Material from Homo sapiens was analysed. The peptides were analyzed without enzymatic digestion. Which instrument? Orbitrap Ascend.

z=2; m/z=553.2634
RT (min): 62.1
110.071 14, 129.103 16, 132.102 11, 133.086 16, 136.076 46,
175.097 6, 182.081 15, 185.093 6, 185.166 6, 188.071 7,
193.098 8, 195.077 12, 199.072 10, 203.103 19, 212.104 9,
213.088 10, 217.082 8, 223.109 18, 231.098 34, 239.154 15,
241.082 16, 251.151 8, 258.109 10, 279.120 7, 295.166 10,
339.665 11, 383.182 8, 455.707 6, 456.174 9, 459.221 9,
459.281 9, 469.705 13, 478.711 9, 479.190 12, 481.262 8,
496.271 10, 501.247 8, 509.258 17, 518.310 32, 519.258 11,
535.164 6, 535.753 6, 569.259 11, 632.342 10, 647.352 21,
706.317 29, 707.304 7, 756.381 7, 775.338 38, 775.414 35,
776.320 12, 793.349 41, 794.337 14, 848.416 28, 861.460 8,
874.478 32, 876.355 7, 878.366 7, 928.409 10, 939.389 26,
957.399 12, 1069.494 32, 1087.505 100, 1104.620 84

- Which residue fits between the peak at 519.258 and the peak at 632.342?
  The spacing comes out at 113.084. That corresponds to leucine or isoleucine (L/I), residue mass 113.084.

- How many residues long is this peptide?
  9 residues long.

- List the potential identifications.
  QESELHSYL
Confidence: very strong

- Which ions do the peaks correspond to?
  136.076 immonium Y
793.349 b7-H2O+
706.317 b6-H2O+
848.416 y7+
241.082 b2-NH3+
794.337 b7-NH3+
110.071 immonium H
957.399 b8-NH3+
569.259 b5-H2O+
132.102 y1+
519.258 y4+
295.166 y2+
258.109 b2+
632.342 y5+
456.174 b4-H2O+
478.711 b8-H2O++
501.247 y4-H2O+
707.304 b6-NH3+